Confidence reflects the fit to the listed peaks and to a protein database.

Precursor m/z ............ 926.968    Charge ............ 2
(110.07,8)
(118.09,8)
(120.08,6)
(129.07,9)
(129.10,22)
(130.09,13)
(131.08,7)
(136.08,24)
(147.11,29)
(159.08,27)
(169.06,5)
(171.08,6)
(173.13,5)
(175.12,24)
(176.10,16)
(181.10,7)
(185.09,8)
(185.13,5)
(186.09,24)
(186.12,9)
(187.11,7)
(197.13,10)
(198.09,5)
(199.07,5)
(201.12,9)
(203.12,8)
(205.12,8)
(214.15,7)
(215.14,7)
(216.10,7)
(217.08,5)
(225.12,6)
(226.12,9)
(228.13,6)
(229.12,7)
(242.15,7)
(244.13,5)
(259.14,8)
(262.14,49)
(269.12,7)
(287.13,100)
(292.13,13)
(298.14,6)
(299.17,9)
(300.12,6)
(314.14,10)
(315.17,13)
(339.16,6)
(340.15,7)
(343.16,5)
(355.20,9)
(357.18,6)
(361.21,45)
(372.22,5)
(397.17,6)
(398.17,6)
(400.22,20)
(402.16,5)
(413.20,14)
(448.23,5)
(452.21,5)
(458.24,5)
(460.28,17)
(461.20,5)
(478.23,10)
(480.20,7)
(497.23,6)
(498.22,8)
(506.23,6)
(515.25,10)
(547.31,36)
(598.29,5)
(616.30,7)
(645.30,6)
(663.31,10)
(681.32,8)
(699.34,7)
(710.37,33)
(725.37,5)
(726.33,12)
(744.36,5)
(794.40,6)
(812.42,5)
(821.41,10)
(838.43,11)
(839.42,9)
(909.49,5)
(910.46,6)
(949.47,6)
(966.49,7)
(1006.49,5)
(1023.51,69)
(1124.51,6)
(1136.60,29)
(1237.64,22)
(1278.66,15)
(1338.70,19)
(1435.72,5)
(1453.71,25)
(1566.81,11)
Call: TGQLDTTLGQQYSVVDK
Est. probability: 0.99
Mods: none
Monoisotopic mass: 1851.9214 Da
Backbone bonds with an ion: 15 of 16
What each peak is: 287.13 is b_3, 1023.51 is y_9, 262.14 is y_2, 361.21 is y_3, 547.31 is y_5, 710.37 is y_6, 1136.60 is y_10, 147.11 is y_1, 159.08 is b_2, 1453.71 is y_13, 136.08 is Y immonium, 186.09 is int GQ, 1237.64 is y_11, 129.10 is y_1-H2O, 400.22 is b_4, 1338.70 is y_12, 460.28 is y_4, 292.13 is int QY, 130.09 is y_1-NH3, 838.43 is y_7, 1566.81 is y_14, 478.23 is int QYSV, 821.41 is y_7-NH3, 515.25 is b_5, 197.13 is int TL-H2O, 314.14 is int GQQ, 839.42 is y_15-NH3^2+, 299.17 is int GQL, 201.12 is int LD-CO, 498.22 is b_5-NH3, 259.14 is a_3, 187.11 is int SV, 966.49 is y_8, 616.30 is b_6, 242.15 is int QL, 214.15 is int QL-CO, 229.12 is int LD, 269.12 is b_3-H2O, 215.14 is int TL, 131.08 is a_2, 497.23 is b_5-H2O, 357.18 is int QLD, 949.47 is y_8-NH3, 1435.72 is y_13-H2O, 812.42 is b_8-H2O, 217.08 is int DT, 598.29 is b_6-H2O, 1006.49 is y_9-NH3, 199.07 is int DT-H2O, 372.22 is a_4, 244.13 is y_2-H2O

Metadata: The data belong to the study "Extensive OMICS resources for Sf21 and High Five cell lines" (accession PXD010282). Organisms in this study: Spodoptera frugiperda and Trichoplusia ni. Sample details: strain: Sf21; material: cells; extract: tryptic peptides, high pH reversed-phase prefractionated; method: MaxQuant Andromeda peak list, HCD FTMS. Protease for the digest: trypsin. Charge deconvolution was applied to those fragments whose charge was readable.